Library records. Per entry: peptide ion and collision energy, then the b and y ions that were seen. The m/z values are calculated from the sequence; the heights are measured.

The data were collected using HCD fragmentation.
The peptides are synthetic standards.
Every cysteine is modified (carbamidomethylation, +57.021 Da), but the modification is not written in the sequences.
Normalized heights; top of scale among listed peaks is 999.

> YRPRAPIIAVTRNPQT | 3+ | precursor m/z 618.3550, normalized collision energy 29
[
120.07 | 141 "y1+";
248.12 | 26 "y2+";
287.17 | 479 "b4++";
320.17 | 379 "b2+";
322.68 | 319 "b5++";
345.18 | 373 "y3+";
371.21 | 41 "b6++";
408.22 | 32 "y7++";
427.75 | 282 "b7++";
459.22 | 89 "y4+";
484.30 | 347 "b8++";
519.81 | 344 "b9++";
569.35 | 629 "b10++";
573.33 | 77 "b4+";
615.32 | 96 "y5+";
619.87 | 140 "b11++";
697.92 | 145 "b12++";
716.37 | 403 "y6+";
754.94 | 127 "b13++";
767.45 | 999 "y14++";
815.44 | 307 "y7+";
886.47 | 420 "y8+";
999.56 | 242 "y9+";
1209.69 | 124 "y11+";
1280.73 | 61 "y12+"
]

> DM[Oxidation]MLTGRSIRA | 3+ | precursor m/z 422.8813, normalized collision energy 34
[
246.16 | 23 "y2+";
263.07 | 143 "b2+";
330.20 | 63 "y6++";
359.24 | 13 "y3+";
380.72 | 341 "y7++";
394.11 | 15 "b3+";
437.27 | 726 "y8++";
446.27 | 71 "y4+";
502.79 | 999 "y9++";
576.30 | 24 "y10++";
602.37 | 14 "y5+"
]

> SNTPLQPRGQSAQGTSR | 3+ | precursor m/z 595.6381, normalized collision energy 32
[
175.12 | 11 "y1+";
202.08 | 150 "b2+";
262.15 | 2 "y2+";
303.13 | 62 "b3+";
363.20 | 2 "y3+";
420.22 | 17 "y4+";
524.27 | 7 "y10++";
548.28 | 19 "y5+";
572.79 | 315 "y11++";
619.32 | 16 "y6+";
619.32 | 16 "b12++";
636.82 | 210 "y12++";
641.33 | 2 "b6+";
693.37 | 161 "y13++";
706.35 | 11 "y7+";
711.86 | 4 "b14++";
741.89 | 999 "y14++";
762.38 | 2 "b15++";
792.42 | 173 "y15++";
849.44 | 3 "y16++";
891.43 | 12 "y9+"
]

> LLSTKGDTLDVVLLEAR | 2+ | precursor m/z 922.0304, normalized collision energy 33
[
175.12 | 135 "y1+";
227.18 | 334 "b2+";
246.16 | 319 "y2+";
314.21 | 107 "b3+";
375.20 | 131 "y3+";
415.26 | 32 "b4+";
488.28 | 137 "y4+";
522.78 | 13 "b10++";
543.35 | 56 "b5+";
600.37 | 60 "b6+";
601.37 | 209 "y5+";
622.35 | 11 "y11++";
700.44 | 162 "y6+";
714.91 | 328 "y13++";
715.40 | 375 "b7+";
765.43 | 146 "y14++";
799.50 | 293 "y7+";
808.95 | 342 "y15++";
816.45 | 32 "b8+";
865.49 | 110 "y16++";
914.53 | 274 "y8+";
929.53 | 31 "b9+";
1027.61 | 154 "y9+";
1044.56 | 40 "b10+";
1128.66 | 270 "y10+";
1143.63 | 28 "b11+";
1242.69 | 33 "b12+";
1243.69 | 192 "y11+";
1300.71 | 999 "y12+";
1355.78 | 13 "b13+";
1428.81 | 166 "y13+";
1529.85 | 42 "y14+";
1616.89 | 100 "y15+"
]

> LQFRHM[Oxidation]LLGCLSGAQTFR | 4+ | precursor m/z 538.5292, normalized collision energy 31
[
175.12 | 200 "y1+";
242.15 | 87 "b2+";
276.15 | 42 "y4++";
311.67 | 20 "y5++";
322.19 | 176 "y2+";
383.70 | 21 "y7++";
415.21 | 196 "b6++";
423.24 | 530 "y3+";
471.75 | 286 "b7++";
491.59 | 69 "b12+++";
528.29 | 219 "b8++";
534.27 | 220 "b14+++";
545.32 | 19 "b4+";
551.29 | 675 "y4+";
556.81 | 360 "b9++";
605.31 | 122 "y11++";
622.33 | 230 "y5+";
636.82 | 959 "b10++";
637.32 | 711 "y16+++";
661.85 | 22 "y12++";
679.35 | 999 "y6+";
682.38 | 80 "b5+";
693.36 | 161 "b11++";
736.88 | 64 "b12++";
765.39 | 175 "b13++";
766.38 | 529 "y7+";
800.91 | 41 "b14++";
829.41 | 51 "b6+";
879.47 | 16 "y8+";
942.50 | 47 "b7+";
1055.58 | 40 "b8+";
1112.60 | 17 "b9+"
]

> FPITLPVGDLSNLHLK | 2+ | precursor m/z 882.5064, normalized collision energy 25
[
147.11 | 6 "y1+";
245.13 | 54 "b2+";
260.20 | 19 "y2+";
358.21 | 84 "b3+";
397.26 | 33 "y3+";
459.26 | 98 "b4+";
510.34 | 7 "y4+";
572.34 | 354 "b5+";
596.84 | 81 "y11++";
624.38 | 6 "y5+";
653.38 | 23 "y12++";
703.90 | 43 "y13++";
711.41 | 10 "y6+";
752.91 | 52 "b14++";
760.45 | 22 "y14++";
768.47 | 39 "b7+";
808.97 | 87 "y15++";
809.45 | 138 "b15++";
824.50 | 44 "y7+";
825.49 | 19 "b8+";
939.53 | 18 "y8+";
940.51 | 34 "b9+";
996.55 | 79 "y9+";
1095.62 | 24 "y10+";
1192.67 | 999 "y11+";
1305.75 | 73 "y12+";
1406.80 | 95 "y13+";
1504.82 | 9 "b14+";
1519.88 | 17 "y14+"
]

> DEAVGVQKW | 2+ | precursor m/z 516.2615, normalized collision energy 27
[
205.10 | 198 "y1+";
245.08 | 909 "b2+";
316.11 | 959 "b3+";
333.19 | 226 "y2+";
358.71 | 22 "y6++";
394.23 | 17 "y7++";
415.18 | 120 "b4+";
461.25 | 131 "y3+";
472.20 | 66 "b5+";
560.32 | 71 "y4+";
571.27 | 47 "b6+";
617.34 | 999 "y5+";
699.33 | 29 "b7+";
716.41 | 381 "y6+";
787.45 | 452 "y7+"
]

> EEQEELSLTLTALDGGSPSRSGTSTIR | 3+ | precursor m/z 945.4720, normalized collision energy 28
[
175.12 | 34 "y1+";
259.09 | 156 "b2+";
387.15 | 229 "b3+";
516.19 | 82 "b4+";
531.29 | 31 "y10++";
574.80 | 15 "y11++";
603.32 | 11 "y12++";
631.83 | 414 "y13++";
634.35 | 7 "y6+";
645.24 | 102 "b5+";
689.34 | 97 "y14++";
721.38 | 8 "y7+";
745.88 | 104 "y15++";
758.32 | 73 "b6+";
781.40 | 187 "y16++";
831.92 | 364 "y17++";
845.35 | 35 "b7+";
888.47 | 334 "y18++";
938.99 | 769 "y19++";
958.44 | 12 "b8+";
995.53 | 436 "y20++";
1039.05 | 999 "y21++";
1059.48 | 18 "b9+";
1095.59 | 491 "y22++";
1160.11 | 289 "y23++";
1224.63 | 198 "y24++";
1262.64 | 26 "y13+";
1288.66 | 59 "y25++"
]

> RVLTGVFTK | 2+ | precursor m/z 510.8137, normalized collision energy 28
[
147.11 | 581 "y1+";
248.16 | 733 "y2+";
256.18 | 12 "b2+";
313.70 | 45 "b6++";
369.26 | 39 "b3+";
387.24 | 36 "b7++";
395.23 | 308 "y3+";
437.76 | 166 "b8++";
470.31 | 47 "b4+";
494.30 | 19 "y4+";
527.33 | 225 "b5+";
551.32 | 41 "y5+";
626.40 | 999 "b6+";
652.37 | 42 "y6+";
765.45 | 37 "y7+";
773.47 | 972 "b7+";
864.52 | 46 "y8+";
874.51 | 474 "b8+"
]

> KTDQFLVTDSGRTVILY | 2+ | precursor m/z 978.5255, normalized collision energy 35
[
182.08 | 271 "y1+";
230.15 | 122 "b2+";
295.17 | 123 "y2+";
345.18 | 270 "b3+";
473.24 | 97 "b4+";
620.30 | 153 "b5+";
725.37 | 114 "b13++";
733.39 | 231 "b6+";
774.90 | 296 "b14++";
821.49 | 97 "y7+";
831.45 | 395 "b15++";
832.46 | 170 "b7+";
887.99 | 170 "b16++";
908.52 | 999 "y8+";
1023.55 | 331 "y9+";
1048.53 | 105 "b9+";
1124.59 | 836 "y10+";
1223.66 | 816 "y11+";
1336.75 | 431 "y12+";
1483.82 | 182 "y13+"
]

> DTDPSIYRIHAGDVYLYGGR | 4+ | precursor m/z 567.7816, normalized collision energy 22
[
175.12 | 18 "y1+";
217.08 | 106 "b2+";
226.62 | 238 "y4++";
232.14 | 29 "y2+";
283.16 | 142 "y5++";
289.16 | 473 "y3+";
332.11 | 31 "b3+";
364.69 | 33 "y6++";
452.23 | 999 "y4+";
481.23 | 18 "b13+++";
500.25 | 4 "y9++";
514.25 | 28 "b14+++";
547.28 | 12 "y14+++";
565.31 | 334 "y5+";
599.80 | 6 "b10++";
606.30 | 33 "b16+++";
635.31 | 13 "b11++";
646.34 | 308 "y17+++";
663.83 | 11 "b12++";
684.68 | 334 "y18+++";
718.36 | 16 "y19+++";
721.34 | 87 "b13++";
728.37 | 40 "y6+";
770.87 | 546 "b14++";
820.42 | 11 "y14++";
852.40 | 828 "b15++";
908.95 | 257 "b16++";
1198.59 | 5 "b10+"
]

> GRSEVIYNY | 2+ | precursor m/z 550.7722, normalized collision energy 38
[
182.08 | 326 "y1+";
214.13 | 60 "b2+";
265.14 | 6 "b5++";
296.12 | 127 "y2+";
301.16 | 31 "b3+";
321.68 | 3 "b6++";
403.21 | 10 "b7++";
430.20 | 649 "b4+";
459.19 | 9 "y3+";
529.27 | 999 "b5+";
642.36 | 864 "b6+";
805.42 | 199 "b7+";
919.46 | 128 "b8+"
]